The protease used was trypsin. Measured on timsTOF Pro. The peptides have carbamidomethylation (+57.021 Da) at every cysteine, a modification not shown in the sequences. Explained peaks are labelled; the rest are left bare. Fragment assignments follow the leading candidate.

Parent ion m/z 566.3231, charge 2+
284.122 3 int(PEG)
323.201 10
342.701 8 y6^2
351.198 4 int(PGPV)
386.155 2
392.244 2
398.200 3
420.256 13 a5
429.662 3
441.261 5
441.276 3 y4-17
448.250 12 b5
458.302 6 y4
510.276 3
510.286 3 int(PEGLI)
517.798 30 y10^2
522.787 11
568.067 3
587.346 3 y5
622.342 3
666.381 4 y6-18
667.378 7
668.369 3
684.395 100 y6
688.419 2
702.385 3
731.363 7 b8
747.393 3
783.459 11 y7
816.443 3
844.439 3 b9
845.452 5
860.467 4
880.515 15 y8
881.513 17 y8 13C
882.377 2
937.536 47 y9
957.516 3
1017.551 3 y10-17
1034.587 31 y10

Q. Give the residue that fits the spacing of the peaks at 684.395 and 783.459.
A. Spacing 99.064 -> valine (V), residue mass 99.068.

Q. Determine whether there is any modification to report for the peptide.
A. No modifications to list.

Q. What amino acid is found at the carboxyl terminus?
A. Arginine, written R.

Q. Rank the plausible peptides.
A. PPGPVPEGLIR (99%)

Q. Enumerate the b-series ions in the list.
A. b5, b8 and b9.

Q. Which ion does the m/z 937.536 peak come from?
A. m/z 937.536 corresponds to y9, i.e. the last 9 residues (GPVPEGLIR), charge 1+.